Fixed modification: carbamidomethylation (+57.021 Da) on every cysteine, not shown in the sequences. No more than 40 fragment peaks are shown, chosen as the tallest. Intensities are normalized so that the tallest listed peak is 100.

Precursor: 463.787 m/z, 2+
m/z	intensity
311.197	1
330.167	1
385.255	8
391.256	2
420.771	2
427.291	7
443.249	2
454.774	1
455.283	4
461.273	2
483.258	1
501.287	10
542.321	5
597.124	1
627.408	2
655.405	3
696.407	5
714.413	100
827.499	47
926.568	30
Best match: VLK[+86.0368]DLPR (confidence 90%)
Modifications: hydroxyisobutyrylation on K3
Molecular formula: C42H75N11O12
Theoretical neutral mass: 925.5597 Da
Explained intensity: 90%
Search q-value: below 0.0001
Fragment assignments: 330.167: K[+86.0368]D internal | 385.255: y3 | 427.291: b3 | 443.249: LK[+86.0368]D internal | 483.258: y4-NH3 | 542.321: b4 | 627.408: a5 | 655.405: b5 | 696.407: y5-H2O | 714.413: y5 | 827.499: y6 | 926.568: precursor

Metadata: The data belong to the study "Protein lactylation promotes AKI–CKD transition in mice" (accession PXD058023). This sample is of Mus musculus origin. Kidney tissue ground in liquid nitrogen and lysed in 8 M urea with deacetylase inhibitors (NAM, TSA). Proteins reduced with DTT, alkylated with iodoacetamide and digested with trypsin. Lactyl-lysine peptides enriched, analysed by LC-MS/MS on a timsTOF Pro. Recorded for this sample: material: kidney. Enzyme used for proteolysis: trypsin. Data acquired on timsTOF Pro. Fragments with a clear isotope pattern were recalculated as singly charged ions.